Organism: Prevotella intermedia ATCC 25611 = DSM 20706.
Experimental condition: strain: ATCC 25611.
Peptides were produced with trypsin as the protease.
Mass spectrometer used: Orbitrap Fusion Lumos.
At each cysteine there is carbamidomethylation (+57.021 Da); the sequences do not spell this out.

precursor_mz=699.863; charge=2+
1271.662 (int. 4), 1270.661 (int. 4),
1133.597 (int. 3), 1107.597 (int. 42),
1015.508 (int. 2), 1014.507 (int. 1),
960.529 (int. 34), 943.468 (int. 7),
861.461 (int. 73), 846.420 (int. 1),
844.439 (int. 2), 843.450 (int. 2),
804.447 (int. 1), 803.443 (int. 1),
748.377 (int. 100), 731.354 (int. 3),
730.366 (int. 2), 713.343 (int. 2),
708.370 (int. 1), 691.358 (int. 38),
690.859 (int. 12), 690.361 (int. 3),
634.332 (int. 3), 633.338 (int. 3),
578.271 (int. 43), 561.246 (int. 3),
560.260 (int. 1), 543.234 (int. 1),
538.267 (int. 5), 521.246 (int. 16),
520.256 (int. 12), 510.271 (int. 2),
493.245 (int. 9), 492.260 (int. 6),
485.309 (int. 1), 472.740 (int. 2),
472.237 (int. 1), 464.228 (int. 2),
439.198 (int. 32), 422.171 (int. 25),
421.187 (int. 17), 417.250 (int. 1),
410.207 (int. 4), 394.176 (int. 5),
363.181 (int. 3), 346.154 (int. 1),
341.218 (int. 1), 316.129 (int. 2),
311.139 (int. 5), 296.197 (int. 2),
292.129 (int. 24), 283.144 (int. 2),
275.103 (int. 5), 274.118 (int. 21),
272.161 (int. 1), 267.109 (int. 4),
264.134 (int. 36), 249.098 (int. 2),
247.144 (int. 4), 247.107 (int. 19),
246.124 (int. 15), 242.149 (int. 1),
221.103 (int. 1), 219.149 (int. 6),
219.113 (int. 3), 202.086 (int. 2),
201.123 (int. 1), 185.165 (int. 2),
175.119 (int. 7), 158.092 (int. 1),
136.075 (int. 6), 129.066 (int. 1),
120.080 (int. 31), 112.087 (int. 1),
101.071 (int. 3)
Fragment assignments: y1 175.119, y3 363.181, y4 464.228, y5 521.246, y6 578.271, y7 691.358, y8 748.377, y9 861.461, y10 960.529, y11 1107.597, y12 1270.661, b2 292.129, b3 439.198, b4 538.267, b6 708.370, y1-17 158.092, y3-17 346.154, y6-18 560.260, y6-17 561.246, y8-18 730.366, y8-17 731.354, y9-18 843.450, y9-17 844.439, b2-18 274.118, b2-17 275.103, b3-18 421.187, b3-17 422.171, b4-18 520.256, b5-18 633.338, b6-18 690.361, b7-18 803.443, a1 101.071, a2 264.134, a4 510.271, p-18(2+) 690.859, int(FV-28) 219.149, int(FV) 247.144, int(YF-28) 283.144, int(YF) 311.139, int(LGIG) 341.218, int(YFV) 410.207, int(FVLG) 417.250, imm. R-17 112.087, imm. F 120.080, imm. Y 136.075, b7-18 iso1 804.447, y12 iso1 1271.662
Hits:
- QYFVLGIGGTGMR (0.99)
Modifications: none | Calculated monoisotopic mass: 1397.7126 Da | Measured neutral mass: 1397.711 Da | Residues the ladder does not order: G11-M12